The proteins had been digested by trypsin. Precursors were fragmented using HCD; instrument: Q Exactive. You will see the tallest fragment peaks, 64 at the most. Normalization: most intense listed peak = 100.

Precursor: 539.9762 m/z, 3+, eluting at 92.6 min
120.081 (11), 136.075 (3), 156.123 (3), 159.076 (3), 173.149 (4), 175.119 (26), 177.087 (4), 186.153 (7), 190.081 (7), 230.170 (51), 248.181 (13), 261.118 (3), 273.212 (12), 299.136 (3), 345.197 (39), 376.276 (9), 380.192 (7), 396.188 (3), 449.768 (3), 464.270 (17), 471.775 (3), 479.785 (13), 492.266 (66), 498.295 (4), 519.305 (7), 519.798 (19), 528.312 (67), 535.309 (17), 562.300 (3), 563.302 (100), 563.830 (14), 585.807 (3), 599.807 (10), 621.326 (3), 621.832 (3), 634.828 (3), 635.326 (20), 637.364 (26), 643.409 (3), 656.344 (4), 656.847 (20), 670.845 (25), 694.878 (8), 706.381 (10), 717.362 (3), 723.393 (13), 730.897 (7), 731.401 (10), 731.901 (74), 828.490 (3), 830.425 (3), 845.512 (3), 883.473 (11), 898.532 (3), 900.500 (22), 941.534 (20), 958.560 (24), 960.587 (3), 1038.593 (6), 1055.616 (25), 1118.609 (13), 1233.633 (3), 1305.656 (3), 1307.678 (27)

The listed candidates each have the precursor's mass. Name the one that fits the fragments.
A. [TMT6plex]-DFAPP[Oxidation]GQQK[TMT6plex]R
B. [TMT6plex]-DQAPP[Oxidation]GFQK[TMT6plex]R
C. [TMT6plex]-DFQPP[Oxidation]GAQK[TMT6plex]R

Best fit: A

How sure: 90%
Annotation:
120.081 imm(F)
175.119 y1
230.170 whole tag
299.136 internal-P[Oxidation]GQ
345.197 b1
396.188 internal-PP[Oxidation]GQ
464.270 a2
479.785 y6²⁺
492.266 b2
519.798 y7-NH3²⁺
528.312 y7²⁺
535.309 a3
563.302 b3
563.830 y8²⁺
637.364 y9²⁺
643.409 y3-NH3
828.490 y5-NH3
830.425 b6
845.512 y5
941.534 y6-NH3
958.560 y6
1038.593 y7-NH3
1055.616 y7